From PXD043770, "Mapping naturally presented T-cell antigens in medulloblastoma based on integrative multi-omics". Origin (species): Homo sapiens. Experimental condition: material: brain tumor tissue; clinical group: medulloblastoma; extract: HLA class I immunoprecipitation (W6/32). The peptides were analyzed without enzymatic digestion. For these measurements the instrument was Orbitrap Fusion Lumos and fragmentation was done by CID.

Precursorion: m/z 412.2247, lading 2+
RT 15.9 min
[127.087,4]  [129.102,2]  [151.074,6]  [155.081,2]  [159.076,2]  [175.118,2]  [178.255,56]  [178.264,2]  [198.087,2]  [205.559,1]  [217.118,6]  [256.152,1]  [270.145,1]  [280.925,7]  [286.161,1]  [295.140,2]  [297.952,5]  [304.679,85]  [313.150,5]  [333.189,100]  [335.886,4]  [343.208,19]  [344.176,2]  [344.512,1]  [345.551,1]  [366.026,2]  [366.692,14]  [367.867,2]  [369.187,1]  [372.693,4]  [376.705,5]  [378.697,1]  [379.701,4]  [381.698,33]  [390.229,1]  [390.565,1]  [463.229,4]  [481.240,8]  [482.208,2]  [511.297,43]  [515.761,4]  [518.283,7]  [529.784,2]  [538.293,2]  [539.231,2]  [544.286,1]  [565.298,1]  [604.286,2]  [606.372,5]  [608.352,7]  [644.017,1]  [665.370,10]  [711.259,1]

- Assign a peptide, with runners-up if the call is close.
  ASGPPAPAR (near certain, 99%)

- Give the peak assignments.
  127.09	int(GP-CO)
155.08	int(GP)
159.08	b2
175.12	y1
198.09	b3-H2O
256.15	y5++
295.14	b4-H2O
304.68	y6++
313.15	b4
333.19	y7++
343.21	y3
376.71	y8++
463.23	b6-H2O
481.24	b6
511.30	y5
608.35	y6
665.37	y7

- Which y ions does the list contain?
  y1, y3, y5, y6, y7 and y8.

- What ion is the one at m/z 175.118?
  mz=175.118; ion=y1; description=the last residue (R), charge 1+

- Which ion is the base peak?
  What appears at m/z 333.189 is y7++, namely the last 7 residues (GPPAPAR), charge 2+.

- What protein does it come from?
  Neurogenin-1 (NEUROG1, Q92886), residues 41 to 49.